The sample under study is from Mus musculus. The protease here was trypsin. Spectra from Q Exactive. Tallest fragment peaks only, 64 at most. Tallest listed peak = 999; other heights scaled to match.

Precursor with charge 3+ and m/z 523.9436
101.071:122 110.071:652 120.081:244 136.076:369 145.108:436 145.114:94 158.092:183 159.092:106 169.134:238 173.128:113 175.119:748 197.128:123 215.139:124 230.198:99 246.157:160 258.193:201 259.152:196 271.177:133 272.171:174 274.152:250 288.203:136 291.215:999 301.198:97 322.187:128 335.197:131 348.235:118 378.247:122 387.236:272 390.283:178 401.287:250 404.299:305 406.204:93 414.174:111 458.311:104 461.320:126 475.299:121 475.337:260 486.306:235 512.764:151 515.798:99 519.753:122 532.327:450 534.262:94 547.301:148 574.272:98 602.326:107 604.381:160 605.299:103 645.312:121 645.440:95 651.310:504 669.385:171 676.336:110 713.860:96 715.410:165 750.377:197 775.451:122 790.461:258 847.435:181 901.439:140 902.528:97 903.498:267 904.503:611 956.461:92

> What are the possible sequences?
{"[iTRAQ4plex]-EIVQDGDHMIIR": "near certain, 99%"}

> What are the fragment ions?
y1 +R: 175.119
y2 +I: 288.203
y3 +I: 401.287
y4 +M: 532.327
y5 +H: 669.385
y5²⁺: 335.197
y8 +DGD: 956.461
b1 +[iTRAQ4plex]-E: 274.152
b2 +I: 387.236
b3 +V: 486.306
b7: 901.439
b8²⁺ +H: 519.753
y1-NH3: 158.092
y2-NH3: 271.177
a1: 246.157
a3: 458.311
imm(Q): 101.071
imm(H): 110.071
whole tag: 145.108